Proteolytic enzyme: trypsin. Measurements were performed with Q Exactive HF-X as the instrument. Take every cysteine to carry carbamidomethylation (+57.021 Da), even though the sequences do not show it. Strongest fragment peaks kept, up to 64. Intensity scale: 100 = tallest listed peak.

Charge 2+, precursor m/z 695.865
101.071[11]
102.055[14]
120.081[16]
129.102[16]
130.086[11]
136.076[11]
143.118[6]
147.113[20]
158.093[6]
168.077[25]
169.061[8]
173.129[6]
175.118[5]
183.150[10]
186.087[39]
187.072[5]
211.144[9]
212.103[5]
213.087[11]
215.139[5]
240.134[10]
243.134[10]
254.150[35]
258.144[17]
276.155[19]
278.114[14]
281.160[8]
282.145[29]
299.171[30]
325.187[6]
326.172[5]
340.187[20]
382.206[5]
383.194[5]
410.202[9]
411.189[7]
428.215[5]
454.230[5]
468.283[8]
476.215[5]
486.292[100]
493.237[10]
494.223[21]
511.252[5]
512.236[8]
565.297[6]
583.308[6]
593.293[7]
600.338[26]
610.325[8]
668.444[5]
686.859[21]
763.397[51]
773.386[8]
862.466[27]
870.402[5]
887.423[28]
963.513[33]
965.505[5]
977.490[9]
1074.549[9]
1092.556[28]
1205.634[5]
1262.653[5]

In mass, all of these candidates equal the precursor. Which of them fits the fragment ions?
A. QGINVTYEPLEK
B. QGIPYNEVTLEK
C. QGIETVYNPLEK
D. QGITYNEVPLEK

QGIETVYNPLEK, listed as C.

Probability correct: 99%
Identified fragments: 101.07 is a1; 102.06 is imm. E; 129.10 is y1-18; 130.09 is y1-17; 136.08 is imm. Y; 147.11 is y1; 158.09 is a2; 168.08 is b2-18; 169.06 is b2-17; 183.15 is int PL-28; 186.09 is b2; 211.14 is int PL; 212.10 is int NP; 215.14 is int IE-28; 243.13 is int IE; 258.14 is y2-18; 276.16 is y2; 278.11 is int YN; 281.16 is b3-18; 282.15 is b3-17; 299.17 is b3; 325.19 is int NPL; 340.19 is int PLE; 382.21 is y6^2; 410.20 is b4-18; 411.19 is b4-17; 428.22 is b4; 454.23 is int NPLE; 468.28 is y4-18; 486.29 is y4; 511.25 is b5-18; 512.24 is b5-17; 583.31 is y5-17; 600.34 is y5; 610.33 is b6-18; 686.86 is precursor-18^2; 763.40 is y6; 773.39 is b7-18; 862.47 is y7; 887.42 is b8-18; 963.51 is y8; 1074.55 is y9-18; 1092.56 is y9; 1205.63 is y10; 1262.65 is y11